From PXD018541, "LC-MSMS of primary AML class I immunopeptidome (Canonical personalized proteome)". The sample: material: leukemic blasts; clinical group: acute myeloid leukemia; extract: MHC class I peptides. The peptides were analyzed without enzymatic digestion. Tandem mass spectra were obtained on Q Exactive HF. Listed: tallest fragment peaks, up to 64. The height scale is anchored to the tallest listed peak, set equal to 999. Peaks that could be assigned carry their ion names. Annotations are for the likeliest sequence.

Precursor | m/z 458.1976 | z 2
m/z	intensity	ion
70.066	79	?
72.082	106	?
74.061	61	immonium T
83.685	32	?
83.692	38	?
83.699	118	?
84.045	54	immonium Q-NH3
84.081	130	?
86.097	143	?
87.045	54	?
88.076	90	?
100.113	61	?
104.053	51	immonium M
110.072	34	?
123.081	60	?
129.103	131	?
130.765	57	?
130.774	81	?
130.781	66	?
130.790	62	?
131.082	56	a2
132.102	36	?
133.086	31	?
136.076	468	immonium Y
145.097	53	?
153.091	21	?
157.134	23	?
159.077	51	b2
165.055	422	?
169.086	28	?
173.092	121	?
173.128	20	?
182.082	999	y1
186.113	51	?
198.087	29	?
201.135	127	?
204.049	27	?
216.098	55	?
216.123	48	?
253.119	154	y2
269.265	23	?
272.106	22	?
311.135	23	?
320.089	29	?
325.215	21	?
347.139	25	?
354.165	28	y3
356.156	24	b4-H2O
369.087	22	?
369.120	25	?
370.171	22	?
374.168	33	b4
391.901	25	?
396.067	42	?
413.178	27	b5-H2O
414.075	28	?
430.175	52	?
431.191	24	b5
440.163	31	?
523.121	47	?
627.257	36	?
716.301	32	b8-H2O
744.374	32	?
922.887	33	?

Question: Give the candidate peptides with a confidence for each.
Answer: ASQSGMTAY (0.99)

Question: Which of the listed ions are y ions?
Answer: y1, y2 and y3.